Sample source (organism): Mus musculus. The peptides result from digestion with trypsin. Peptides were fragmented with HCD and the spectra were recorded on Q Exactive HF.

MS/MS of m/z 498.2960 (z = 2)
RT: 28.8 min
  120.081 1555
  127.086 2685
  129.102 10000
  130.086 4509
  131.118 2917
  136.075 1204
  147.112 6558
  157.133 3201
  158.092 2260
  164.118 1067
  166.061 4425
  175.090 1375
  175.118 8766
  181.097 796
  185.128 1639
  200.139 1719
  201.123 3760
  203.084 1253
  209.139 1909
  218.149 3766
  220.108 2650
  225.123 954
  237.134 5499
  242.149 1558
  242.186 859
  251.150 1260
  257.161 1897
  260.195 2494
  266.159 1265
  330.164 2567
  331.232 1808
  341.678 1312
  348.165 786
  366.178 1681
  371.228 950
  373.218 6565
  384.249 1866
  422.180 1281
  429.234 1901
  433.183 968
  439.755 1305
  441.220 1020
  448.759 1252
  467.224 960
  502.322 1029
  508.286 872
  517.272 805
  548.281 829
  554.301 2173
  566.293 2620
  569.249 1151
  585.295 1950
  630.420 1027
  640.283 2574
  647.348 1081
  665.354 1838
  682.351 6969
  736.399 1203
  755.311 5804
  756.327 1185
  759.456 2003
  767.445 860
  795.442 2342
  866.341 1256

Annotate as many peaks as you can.
129.102: y1-H2O
147.112: y1
237.134: b2
130.086: y1-NH3
218.149: y2
201.123: y2-NH3
566.293: b5
330.164: int. TDL
759.456: y7
209.139: a2
429.234: int. TDLV
665.354: b6
331.232: y3
200.139: y2-H2O
439.755: y8-H2O++
448.759: y8++
647.348: b6-H2O
467.224: int. HTDL
371.228: y7-H2O++
548.281: b5-H2O

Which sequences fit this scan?
* VHTDLVIAK [99%]

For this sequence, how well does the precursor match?
Calc. m/z 498.2978, error -3.7 ppm.

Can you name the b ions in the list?
b2, b5 and b6.